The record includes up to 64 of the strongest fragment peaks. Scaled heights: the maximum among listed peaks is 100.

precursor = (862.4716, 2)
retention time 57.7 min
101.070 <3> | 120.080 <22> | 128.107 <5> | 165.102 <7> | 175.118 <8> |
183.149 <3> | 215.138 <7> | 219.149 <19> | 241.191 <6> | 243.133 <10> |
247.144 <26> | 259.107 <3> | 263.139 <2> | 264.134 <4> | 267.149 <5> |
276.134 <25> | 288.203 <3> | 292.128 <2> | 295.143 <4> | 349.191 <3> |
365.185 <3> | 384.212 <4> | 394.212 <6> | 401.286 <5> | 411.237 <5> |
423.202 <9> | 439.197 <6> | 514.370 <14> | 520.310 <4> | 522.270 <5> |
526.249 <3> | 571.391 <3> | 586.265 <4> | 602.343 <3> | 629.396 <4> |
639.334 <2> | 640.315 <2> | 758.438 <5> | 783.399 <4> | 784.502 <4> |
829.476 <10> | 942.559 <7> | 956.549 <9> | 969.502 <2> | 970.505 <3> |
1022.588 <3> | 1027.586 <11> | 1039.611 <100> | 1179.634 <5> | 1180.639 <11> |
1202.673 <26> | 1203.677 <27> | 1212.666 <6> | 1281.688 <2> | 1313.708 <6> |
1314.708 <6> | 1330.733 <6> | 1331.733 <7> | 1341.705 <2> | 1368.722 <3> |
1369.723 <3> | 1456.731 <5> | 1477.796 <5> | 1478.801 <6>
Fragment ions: y1 175.118, y2 288.203, y3 401.286, y4 514.370, y5 629.396, y6 758.438, y7 829.476, y8 942.559, y9 1039.611, y9 2+ 520.310, y10 1202.673, y11 1330.733, y12 1477.796, b2 247.144, b3 394.212, b4 522.270, y9-NH3 1022.588, y11-NH3 1313.708, a2 219.149, int. QY-CO 264.134, int. FF-CO 267.149, int. FQ 276.134, int. QY 292.128, int. FF 295.143, int. FFQ 423.202, int. FQY 439.197, int. PLAED 526.249, int. FFQY 586.265, int. PLAEDI 639.334, Imm-Q 101.070, Imm-F 120.080, y10 isotope 1203.677, y11-NH3 isotope 1314.708, y11 isotope 1331.733, y12 isotope 1478.801
Proposed sequence: VFFQYPLAEDILLR [very strong, 99%]
PTMs: none | Calculated mass: 1722.9345 Da | Error: -3.4 ppm | Explained intensity: 74% | Cleavages seen: 12 of 13 | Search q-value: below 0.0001

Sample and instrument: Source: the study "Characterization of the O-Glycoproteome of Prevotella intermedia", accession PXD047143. Taxonomy: Prevotella intermedia ATCC 25611 = DSM 20706. Recorded for this sample: strain: ATCC 25611. Digestion was done with trypsin. Data were collected on Orbitrap Fusion Lumos.